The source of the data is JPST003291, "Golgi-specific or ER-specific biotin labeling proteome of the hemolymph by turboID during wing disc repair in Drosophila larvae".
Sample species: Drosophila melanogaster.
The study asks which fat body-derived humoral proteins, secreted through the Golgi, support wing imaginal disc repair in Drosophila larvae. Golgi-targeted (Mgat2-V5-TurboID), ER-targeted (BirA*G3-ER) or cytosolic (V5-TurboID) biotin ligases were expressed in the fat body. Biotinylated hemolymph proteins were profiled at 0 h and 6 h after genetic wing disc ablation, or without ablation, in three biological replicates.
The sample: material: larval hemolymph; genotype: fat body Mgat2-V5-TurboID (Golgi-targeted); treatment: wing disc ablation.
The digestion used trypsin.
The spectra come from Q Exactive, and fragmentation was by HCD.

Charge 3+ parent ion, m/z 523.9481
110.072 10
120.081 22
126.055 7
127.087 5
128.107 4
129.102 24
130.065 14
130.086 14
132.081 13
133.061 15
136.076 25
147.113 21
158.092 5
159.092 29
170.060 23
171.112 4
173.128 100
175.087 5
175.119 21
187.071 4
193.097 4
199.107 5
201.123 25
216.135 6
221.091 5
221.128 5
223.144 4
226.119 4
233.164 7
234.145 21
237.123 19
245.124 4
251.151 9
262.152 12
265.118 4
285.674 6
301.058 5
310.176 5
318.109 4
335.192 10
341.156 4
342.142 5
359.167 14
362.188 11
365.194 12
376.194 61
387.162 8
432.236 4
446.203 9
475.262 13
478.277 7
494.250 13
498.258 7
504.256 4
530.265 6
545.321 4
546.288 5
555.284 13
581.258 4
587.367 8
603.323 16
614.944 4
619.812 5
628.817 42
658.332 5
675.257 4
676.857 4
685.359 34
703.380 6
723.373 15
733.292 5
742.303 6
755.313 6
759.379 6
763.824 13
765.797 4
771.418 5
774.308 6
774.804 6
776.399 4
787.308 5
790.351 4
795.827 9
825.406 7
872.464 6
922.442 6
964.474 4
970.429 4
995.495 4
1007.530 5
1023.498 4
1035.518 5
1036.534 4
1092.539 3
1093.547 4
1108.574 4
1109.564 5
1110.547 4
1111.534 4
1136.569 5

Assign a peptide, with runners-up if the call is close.
SLIFQRPETYTSK
Assignment confidence: secure, 99%

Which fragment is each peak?
- 147.113: y1
- 234.145: y2
- 335.192: y3
- 498.258: y4
- 825.406: y7
- 1109.564: y9
- 555.284: y9++
- 628.817: y10++
- 685.359: y11++
- 201.123: b2
- 129.102: y1-H2O
- 130.086: y1-NH3
- 216.135: y2-H2O
- 964.474: y8-NH3
- 1092.539: y9-NH3
- 619.812: y10-H2O++
- 173.128: a2
- 432.236: int. FQR
- 545.321: int. IFQR
- 120.081: imm F
- 136.076: imm Y
- 1093.547: y9-NH3 13C

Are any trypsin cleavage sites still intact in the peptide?
No missed sites.

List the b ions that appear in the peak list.
b2.

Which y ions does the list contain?
y1, y2, y3, y4, y7, y9, y10 and y11.

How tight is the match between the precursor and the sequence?
The error is +1.7 ppm, given a calculated m/z of 523.9472.